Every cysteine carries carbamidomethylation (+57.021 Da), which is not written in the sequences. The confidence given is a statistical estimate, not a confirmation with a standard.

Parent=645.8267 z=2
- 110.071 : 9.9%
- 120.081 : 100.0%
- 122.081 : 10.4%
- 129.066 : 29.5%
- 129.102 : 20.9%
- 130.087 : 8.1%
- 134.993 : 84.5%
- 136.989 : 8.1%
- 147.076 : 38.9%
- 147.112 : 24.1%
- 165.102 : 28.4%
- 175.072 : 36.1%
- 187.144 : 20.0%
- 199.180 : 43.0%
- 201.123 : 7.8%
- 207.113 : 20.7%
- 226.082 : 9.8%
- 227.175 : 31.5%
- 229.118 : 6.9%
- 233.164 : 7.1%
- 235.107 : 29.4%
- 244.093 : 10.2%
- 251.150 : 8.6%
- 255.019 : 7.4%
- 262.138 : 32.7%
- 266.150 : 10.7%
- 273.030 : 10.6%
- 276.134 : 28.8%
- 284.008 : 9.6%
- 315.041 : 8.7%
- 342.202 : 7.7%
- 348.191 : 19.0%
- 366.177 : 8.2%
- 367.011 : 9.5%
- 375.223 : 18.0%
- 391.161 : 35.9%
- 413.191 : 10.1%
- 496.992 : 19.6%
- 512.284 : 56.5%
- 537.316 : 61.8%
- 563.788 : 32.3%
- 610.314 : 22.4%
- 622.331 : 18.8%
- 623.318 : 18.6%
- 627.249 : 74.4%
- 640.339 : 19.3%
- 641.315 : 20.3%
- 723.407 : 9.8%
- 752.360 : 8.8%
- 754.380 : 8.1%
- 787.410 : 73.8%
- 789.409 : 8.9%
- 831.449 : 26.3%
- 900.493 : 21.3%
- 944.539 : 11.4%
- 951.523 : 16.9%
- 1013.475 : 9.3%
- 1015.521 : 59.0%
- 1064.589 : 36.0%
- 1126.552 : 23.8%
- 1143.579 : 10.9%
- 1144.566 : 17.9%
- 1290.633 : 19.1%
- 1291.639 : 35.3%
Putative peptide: FQDIFQHLDK
Conf.: almost certain
Modified residues: none
Error: -1.2 ppm
Bonds covered: 9 of 9
From protein: Multiple inositol polyphosphate phosphatase 1 (MINPP1, Q9UNW1)
Taxon: Homo sapiens
Neutral mass: 1289.639 Da
Explained peaks:
- 110.071 : 9.9% imm H
- 120.081 : 100.0% imm F
- 122.081 : 10.4% n/a
- 129.066 : 29.5% n/a
- 129.102 : 20.9% y1-H2O+
- 130.087 : 8.1% y1-NH3+
- 134.993 : 84.5% n/a
- 136.989 : 8.1% n/a
- 147.076 : 38.9% n/a
- 147.112 : 24.1% y1+
- 165.102 : 28.4% n/a
- 175.072 : 36.1% n/a
- 187.144 : 20.0% n/a
- 199.180 : 43.0% n/a
- 201.123 : 7.8% n/a
- 207.113 : 20.7% n/a
- 226.082 : 9.8% n/a
- 227.175 : 31.5% n/a
- 229.118 : 6.9% n/a
- 233.164 : 7.1% n/a
- 235.107 : 29.4% n/a
- 244.093 : 10.2% n/a
- 251.150 : 8.6% n/a
- 255.019 : 7.4% n/a
- 262.138 : 32.7% y2+
- 266.150 : 10.7% n/a
- 273.030 : 10.6% n/a
- 276.134 : 28.8% b2+
- 284.008 : 9.6% n/a
- 315.041 : 8.7% n/a
- 342.202 : 7.7% n/a
- 348.191 : 19.0% n/a
- 366.177 : 8.2% int(HLD)
- 367.011 : 9.5% n/a
- 375.223 : 18.0% y3+
- 391.161 : 35.9% b3+
- 413.191 : 10.1% int(FQH)
- 496.992 : 19.6% n/a
- 512.284 : 56.5% y4+
- 537.316 : 61.8% n/a
- 563.788 : 32.3% n/a
- 610.314 : 22.4% n/a
- 622.331 : 18.8% y5-H2O+
- 623.318 : 18.6% y5-NH3+
- 627.249 : 74.4% n/a
- 640.339 : 19.3% y5+
- 641.315 : 20.3% n/a
- 723.407 : 9.8% n/a
- 752.360 : 8.8% n/a
- 754.380 : 8.1% n/a
- 787.410 : 73.8% y6+
- 789.409 : 8.9% n/a
- 831.449 : 26.3% n/a
- 900.493 : 21.3% y7+
- 944.539 : 11.4% n/a
- 951.523 : 16.9% n/a
- 1013.475 : 9.3% n/a
- 1015.521 : 59.0% y8+
- 1064.589 : 36.0% n/a
- 1126.552 : 23.8% n/a
- 1143.579 : 10.9% y9+
- 1144.566 : 17.9% n/a
- 1290.633 : 19.1% n/a
- 1291.639 : 35.3% n/a

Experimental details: The biological source of the sample is Homo sapiens. Fragmentation | HCD.